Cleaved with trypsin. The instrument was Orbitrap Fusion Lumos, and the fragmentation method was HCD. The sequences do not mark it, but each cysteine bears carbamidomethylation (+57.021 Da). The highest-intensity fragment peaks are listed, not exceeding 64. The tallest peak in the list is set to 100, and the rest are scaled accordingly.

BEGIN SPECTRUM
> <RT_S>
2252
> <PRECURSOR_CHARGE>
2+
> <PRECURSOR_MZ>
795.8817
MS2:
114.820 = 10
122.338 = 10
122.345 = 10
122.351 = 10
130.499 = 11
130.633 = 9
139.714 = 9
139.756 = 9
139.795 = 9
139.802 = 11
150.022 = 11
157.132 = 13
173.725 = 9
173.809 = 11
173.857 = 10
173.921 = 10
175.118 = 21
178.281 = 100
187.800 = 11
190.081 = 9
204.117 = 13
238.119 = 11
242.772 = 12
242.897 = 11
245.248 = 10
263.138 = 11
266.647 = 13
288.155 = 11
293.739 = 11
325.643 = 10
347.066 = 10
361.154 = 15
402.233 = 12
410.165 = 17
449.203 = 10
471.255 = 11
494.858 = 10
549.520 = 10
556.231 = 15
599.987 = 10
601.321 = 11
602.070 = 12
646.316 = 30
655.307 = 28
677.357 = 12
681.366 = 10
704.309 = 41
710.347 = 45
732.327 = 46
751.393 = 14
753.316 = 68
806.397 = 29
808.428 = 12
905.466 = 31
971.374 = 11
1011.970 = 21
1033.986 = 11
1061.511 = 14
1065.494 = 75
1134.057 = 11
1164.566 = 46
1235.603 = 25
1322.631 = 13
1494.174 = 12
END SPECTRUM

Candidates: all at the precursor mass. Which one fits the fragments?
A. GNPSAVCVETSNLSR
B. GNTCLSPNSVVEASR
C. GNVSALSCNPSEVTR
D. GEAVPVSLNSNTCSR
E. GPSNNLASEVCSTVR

GNPSAVCVETSNLSR, choice A. Series b and y, matched ions: 9 for A, 2 for B, 2 for C, 1 for D and 2 for E.

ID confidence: 0.99
Ion assignments: 1065.494: y9, 1164.566: y10, 710.347: y13 2+, 905.466: y8, 806.397: y7, 1235.603: y11, 175.118: y1, 410.165: b5-NH3, 1322.631: y12, 677.357: y6